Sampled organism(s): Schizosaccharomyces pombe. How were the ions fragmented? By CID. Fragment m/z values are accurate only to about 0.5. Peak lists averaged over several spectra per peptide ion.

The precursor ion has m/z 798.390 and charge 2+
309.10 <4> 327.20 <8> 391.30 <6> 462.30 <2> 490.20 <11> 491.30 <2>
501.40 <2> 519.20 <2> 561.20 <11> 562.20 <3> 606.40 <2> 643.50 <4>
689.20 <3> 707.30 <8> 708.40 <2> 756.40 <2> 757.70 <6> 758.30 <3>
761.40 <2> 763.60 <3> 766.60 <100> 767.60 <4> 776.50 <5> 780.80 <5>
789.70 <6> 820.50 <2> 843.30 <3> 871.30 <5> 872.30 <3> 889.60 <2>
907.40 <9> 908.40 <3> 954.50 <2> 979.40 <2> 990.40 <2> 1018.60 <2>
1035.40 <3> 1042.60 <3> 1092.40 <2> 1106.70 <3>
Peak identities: 391.30 y3 | 519.20 y4 | 606.40 y5 | 707.30 y6 | 907.40 y8 | 1035.40 y9 | 1106.70 y10 | 327.20 b3 | 490.20 b4 | 561.20 b5 | 689.20 b6 | 776.50 b7 | 990.40 b9 | 1018.60 y9-NH3 | 309.10 b3-H2O | 758.30 b7-H2O | 871.30 b8-H2O | 491.30 b4 13C | 562.20 b5 13C | 708.40 y6 13C | 908.40 y8 13C
Call: E[Glu->pyro-Glu]SQYAQSITSKPM[Oxidation]K, 0.99
Modifications: cyclisation to pyroglutamate on E1 and oxidation on M13 | Formula: C68H110N18O24S | Bonds covered: 9 of 13 | From protein: Probable 5-methyltetrahydropteroyltriglutamate--homocysteine methyltransferase (met26, Q9UT19) | Species: Schizosaccharomyces pombe | Order taken from the database: E1-Q3, P12-K14